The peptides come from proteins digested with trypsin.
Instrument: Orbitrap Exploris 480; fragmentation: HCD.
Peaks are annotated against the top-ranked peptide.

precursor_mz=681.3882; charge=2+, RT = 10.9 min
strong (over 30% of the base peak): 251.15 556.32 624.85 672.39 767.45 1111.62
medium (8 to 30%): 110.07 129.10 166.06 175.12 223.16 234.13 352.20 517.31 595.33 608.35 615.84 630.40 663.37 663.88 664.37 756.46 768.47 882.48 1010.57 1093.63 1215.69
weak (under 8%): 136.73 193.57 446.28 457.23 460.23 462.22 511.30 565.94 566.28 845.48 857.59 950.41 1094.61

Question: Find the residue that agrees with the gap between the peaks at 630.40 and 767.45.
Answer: Difference 137.05, in line with histidine (H) (residue mass 137.06).

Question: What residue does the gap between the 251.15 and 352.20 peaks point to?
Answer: They sit 101.05 apart, and that matches threonine (T) (residue mass 101.05).

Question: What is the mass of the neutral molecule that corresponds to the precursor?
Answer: 1360.762 Da, i.e. (m/z − 1.00728) × 2.

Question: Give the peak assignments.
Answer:
y1	175.12
y4	446.28
y5	517.31
y6	630.40
y7	767.45
y8	882.48
y9	1010.57
y10	1111.62
y10 2+	556.32
y11 2+	624.85
b2	251.15
b3	352.20
b5	595.33
b7	845.48
y10-H2O	1093.63
y10-NH3	1094.61
y11-H2O 2+	615.84
a2	223.16
precursor-H2O 2+	672.39
immonium H	110.07

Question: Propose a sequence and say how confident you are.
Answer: LHTKDHLASLAR (secure)